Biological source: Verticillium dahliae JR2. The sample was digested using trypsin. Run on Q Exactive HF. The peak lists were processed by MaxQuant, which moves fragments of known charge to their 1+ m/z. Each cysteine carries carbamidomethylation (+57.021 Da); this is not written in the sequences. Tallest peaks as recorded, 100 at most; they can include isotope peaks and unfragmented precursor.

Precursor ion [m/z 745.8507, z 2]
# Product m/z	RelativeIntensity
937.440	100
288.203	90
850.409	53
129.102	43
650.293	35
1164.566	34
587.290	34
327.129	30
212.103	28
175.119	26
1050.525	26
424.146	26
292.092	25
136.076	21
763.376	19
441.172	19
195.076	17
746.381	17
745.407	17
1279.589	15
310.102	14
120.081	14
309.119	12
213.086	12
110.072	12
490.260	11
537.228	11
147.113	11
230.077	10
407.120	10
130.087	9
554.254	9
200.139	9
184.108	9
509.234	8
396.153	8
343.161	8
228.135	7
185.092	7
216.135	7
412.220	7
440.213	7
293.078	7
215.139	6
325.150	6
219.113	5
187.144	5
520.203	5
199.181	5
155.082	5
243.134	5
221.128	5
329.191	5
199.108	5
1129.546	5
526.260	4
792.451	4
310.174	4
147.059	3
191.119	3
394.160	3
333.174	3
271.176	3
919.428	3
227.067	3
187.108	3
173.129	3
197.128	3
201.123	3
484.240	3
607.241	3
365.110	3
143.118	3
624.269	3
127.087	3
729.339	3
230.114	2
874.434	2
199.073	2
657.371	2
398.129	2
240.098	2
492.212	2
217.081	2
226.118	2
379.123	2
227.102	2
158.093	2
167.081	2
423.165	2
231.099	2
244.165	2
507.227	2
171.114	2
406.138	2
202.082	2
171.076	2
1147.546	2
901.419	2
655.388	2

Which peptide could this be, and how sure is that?
1. NPDNLSSLCSDLR, 99%

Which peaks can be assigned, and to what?
937.440 [y8]; 288.203 [y2]; 850.409 [y7]; 650.293 [y5]; 1164.566 [y10]; 327.129 [b3]; 212.103 [b2]; 175.119 [y1]; 1050.525 [y9]; 424.146 [b4-NH3]; 763.376 [y6]; 441.172 [b4]; 195.076 [b2-NH3]; 1279.589 [y11]; 310.102 [b3-NH3]; 309.119 [b3-H2O]; 213.086 [int. PD]; 490.260 [y4]; 537.228 [b5-NH3]; 230.077 [int. DN]; 554.254 [b5]; 200.139 [int. NL-CO]; 184.108 [a2]; 343.161 [int. DNL]; 228.135 [int. NL]; 185.092 [int. PD-CO]; 440.213 [int. PDNL]; 526.260 [a5]; 271.176 [y2-NH3]; 919.428 [y8-H2O]; 173.129 [int. LS-CO]; 201.123 [int. LS]; 158.093 [y1-NH3]; 423.165 [b4-H2O]; 202.082 [int. DN-CO]; 1147.546 [y10-NH3]

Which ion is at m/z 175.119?
The peak at m/z 175.119 belongs to y1, i.e. the last residue (R), charge 1+.

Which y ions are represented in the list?
y1, y2, y4, y5, y6, y7, y8, y9, y10 and y11.

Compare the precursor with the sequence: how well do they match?
Calculated m/z 745.8488 implies an error of +2.5 ppm.